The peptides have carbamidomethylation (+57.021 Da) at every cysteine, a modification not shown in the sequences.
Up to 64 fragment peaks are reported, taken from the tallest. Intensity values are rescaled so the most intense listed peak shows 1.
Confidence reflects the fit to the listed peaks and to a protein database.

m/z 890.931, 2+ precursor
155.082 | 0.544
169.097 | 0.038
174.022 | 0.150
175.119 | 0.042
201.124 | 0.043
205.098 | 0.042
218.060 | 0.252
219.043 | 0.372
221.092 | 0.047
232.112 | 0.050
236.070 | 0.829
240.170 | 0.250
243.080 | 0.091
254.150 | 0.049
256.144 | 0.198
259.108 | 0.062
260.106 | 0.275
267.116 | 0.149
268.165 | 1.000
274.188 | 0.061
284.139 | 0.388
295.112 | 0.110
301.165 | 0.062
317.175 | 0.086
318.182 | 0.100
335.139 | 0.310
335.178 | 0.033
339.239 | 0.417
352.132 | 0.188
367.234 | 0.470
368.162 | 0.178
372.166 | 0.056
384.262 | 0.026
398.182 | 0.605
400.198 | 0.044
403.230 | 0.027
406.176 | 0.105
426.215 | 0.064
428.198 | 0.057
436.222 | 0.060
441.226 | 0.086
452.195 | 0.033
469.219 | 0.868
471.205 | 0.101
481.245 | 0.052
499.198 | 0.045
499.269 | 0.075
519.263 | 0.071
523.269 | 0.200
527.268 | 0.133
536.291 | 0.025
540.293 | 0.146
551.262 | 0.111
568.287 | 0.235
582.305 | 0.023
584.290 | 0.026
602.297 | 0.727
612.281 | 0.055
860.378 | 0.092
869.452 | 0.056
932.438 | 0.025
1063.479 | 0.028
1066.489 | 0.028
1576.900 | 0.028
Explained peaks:
ion	m/z
y2 +CG	236.070
y3 +V	335.139
y6 +PGI	602.297
b2 +MY	295.112
b3 +G	352.132
b4 +F	499.198
b5 +L	612.281
y2-H2O	218.060
b9-NH3	1063.479
a2	267.116
a4	471.205
a5	584.290
VPG internal	254.150
AVP internal	268.165
GFL internal	318.182
VPGI internal	367.234
YGF internal	368.162
WNA internal	372.166
PWN internal	398.182
PWNA internal	469.219
YGFL internal	481.245
PGIVC internal	527.268
PWNAV internal	568.287
Putative peptide: MYGFLPWNAVPGIVCG, probability 90%
Modifications: only the fixed ones
Formula: C84H121N19O20S2
Monoisotopic mass: 1779.8477 Da
Matched intensity: 59%
Backbone bonds with an ion: 7 of 15
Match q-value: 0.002
Cleavage: one end was not made by the enzyme

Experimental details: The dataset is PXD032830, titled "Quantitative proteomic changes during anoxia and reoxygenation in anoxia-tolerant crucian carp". Tissue lysis, acetone precipitation, reduction and alkylation, trypsin digestion, ZipTip C18 cleanup; nano-LC on a 50 cm PepMap C18 column with a Q Exactive, data-dependent top-10 HCD, label-free quantification. Sample conditions: organism: Carassius carassius. Digest: trypsin. Spectrometer: Q Exactive.